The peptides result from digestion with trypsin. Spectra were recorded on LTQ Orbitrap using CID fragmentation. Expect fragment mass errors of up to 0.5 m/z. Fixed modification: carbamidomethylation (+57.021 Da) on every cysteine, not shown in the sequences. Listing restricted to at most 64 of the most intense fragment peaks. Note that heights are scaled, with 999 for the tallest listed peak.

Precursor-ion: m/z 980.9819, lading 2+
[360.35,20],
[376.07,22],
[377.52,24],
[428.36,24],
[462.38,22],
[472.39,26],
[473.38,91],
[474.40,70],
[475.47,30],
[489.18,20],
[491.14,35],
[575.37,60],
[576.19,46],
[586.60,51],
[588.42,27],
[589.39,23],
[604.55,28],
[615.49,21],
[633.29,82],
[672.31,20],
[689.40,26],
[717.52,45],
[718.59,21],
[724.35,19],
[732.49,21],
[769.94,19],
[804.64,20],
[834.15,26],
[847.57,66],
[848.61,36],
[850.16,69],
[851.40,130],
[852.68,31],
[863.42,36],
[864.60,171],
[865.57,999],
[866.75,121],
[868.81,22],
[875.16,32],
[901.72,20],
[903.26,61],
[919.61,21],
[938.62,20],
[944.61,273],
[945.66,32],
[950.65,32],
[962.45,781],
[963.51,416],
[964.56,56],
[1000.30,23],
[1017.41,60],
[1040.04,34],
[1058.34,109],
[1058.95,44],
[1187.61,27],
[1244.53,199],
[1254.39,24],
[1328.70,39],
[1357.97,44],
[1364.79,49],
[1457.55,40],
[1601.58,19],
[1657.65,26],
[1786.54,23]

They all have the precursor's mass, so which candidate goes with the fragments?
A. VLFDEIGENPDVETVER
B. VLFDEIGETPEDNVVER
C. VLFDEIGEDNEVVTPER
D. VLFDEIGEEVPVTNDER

A - VLFDEIGENPDVETVER. Matching b and y ions: 21 for A, 13 for B, 14 for C and 13 for D.

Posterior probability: 99%
Peak assignments:
360.35  b3
633.29  y5
689.40  a6
717.52  b6
718.59  b6 13C
732.49  y6
847.57  y7
848.61  y7 13C
903.26  b8
944.61  y8
945.66  y8 13C
1000.30  b9-NH3
1017.41  b9
1058.34  y9
1187.61  y10
1244.53  y11
1328.70  b12
1457.55  b13
1657.65  b15